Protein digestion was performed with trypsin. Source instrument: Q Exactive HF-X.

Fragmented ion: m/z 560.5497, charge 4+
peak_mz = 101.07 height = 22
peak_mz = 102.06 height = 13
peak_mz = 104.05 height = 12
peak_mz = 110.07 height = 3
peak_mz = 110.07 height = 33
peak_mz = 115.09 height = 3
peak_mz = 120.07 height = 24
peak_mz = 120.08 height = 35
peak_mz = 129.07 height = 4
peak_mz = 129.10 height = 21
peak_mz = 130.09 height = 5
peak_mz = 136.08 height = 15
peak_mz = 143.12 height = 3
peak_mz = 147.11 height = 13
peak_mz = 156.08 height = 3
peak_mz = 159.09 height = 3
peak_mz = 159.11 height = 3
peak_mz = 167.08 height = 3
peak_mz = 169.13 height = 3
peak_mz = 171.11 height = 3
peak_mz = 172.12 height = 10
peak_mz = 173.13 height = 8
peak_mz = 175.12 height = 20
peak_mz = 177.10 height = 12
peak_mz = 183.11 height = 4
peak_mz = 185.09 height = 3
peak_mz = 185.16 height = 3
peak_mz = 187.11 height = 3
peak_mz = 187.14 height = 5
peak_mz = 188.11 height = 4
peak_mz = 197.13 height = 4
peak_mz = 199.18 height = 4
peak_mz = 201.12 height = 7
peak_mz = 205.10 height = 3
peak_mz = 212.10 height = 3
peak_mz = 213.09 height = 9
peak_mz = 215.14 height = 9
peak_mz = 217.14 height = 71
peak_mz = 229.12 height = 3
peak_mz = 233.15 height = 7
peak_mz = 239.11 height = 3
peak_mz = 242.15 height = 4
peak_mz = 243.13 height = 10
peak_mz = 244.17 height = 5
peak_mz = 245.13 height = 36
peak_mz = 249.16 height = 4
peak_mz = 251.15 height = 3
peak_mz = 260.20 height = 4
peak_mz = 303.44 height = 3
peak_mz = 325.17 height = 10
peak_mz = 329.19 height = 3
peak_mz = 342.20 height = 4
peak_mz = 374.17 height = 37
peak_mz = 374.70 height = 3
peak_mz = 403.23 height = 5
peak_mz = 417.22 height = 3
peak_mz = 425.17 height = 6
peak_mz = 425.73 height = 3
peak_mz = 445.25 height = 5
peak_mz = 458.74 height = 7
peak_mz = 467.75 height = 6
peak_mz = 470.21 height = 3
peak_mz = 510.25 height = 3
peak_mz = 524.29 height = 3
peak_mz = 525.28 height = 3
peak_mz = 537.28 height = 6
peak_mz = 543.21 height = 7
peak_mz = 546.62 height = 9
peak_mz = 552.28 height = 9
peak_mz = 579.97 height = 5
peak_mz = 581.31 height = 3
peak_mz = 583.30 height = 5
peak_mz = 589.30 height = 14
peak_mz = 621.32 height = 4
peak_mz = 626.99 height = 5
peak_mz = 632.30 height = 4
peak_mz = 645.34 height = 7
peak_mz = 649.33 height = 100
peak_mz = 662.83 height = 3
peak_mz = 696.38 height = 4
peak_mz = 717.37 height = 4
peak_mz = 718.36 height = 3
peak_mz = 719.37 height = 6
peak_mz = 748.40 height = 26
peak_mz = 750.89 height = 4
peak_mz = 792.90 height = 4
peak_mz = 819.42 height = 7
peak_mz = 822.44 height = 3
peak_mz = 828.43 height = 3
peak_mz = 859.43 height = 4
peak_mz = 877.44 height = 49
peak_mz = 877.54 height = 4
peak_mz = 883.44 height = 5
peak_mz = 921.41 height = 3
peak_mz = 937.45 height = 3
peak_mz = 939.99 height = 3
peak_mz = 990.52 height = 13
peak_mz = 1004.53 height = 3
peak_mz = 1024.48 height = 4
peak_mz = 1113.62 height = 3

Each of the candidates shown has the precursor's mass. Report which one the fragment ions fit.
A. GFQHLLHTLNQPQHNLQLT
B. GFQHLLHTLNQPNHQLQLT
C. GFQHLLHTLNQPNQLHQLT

B; GFQHLLHTLNQPNHQLQLT. Matched b and y ions per candidate: 15 for A, 18 for B and 14 for C.

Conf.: near certain
Ion assignments: 101.07 -> imm(Q) | 102.06 -> y1-18 | 110.07 -> imm(H) | 120.07 -> y1 | 120.08 -> imm(F) | 177.10 -> a2 | 205.10 -> b2 | 215.14 -> y2-18 | 233.15 -> y2 | 417.22 -> b7^2 | 458.74 -> b8-18^2 | 467.75 -> b8^2 | 470.21 -> b4 | 524.29 -> b9^2 | 546.62 -> b14^3 | 581.31 -> b10^2 | 583.30 -> b5 | 589.30 -> b15^3 | 626.99 -> b16^3 | 645.34 -> b11^2 | 696.38 -> b6 | 718.36 -> internal PNHQLQ | 750.89 -> b13^2 | 819.42 -> b14^2 | 883.44 -> b15^2 | 939.99 -> b16^2